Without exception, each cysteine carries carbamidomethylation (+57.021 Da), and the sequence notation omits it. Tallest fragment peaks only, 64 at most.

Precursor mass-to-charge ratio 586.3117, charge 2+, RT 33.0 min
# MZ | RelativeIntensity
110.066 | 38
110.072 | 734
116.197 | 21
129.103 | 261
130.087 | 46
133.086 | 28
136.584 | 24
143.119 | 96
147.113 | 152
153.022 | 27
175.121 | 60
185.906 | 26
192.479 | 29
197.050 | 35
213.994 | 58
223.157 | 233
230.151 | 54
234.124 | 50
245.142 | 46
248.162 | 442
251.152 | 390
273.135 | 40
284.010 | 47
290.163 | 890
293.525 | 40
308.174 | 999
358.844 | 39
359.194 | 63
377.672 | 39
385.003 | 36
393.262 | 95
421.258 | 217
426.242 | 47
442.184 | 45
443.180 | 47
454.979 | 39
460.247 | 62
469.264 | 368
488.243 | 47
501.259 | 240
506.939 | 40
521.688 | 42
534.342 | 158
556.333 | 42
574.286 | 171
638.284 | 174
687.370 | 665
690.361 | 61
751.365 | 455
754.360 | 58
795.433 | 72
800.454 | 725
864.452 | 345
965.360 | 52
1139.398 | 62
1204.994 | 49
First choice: GLHLLNM[Oxidation]ETK 99%
Modified residues: oxidation on M7
Calculated monoisotopic mass: 1170.6067 Da
Precursor mass error: +1.8 ppm
Protein match: Krev interaction trapped protein 1 (KRIT1, O00522)
Position in protein: 666-675
Explained peaks: 110.072 [H immonium] | 129.103 [y1-18] | 130.087 [y1-17] | 143.119 [a2] | 147.113 [y1] | 223.157 [int(LH-28)] | 230.151 [y2-18] | 248.162 [y2] | 251.152 [int(LH)] | 290.163 [b3-18] | 308.174 [b3] | 359.194 [y3-18] | 393.262 [a4] | 421.258 [b4] | 469.264 [y8-64^2+] | 501.259 [y8^2+] | 534.342 [b5] | 574.286 [y5-64] | 638.284 [y5] | 687.370 [y6-64] | 751.365 [y6] | 800.454 [y7-64] | 864.452 [y7]

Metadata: Taxonomy: Homo sapiens. The digest was prepared with trypsin. Fragmented using HCD.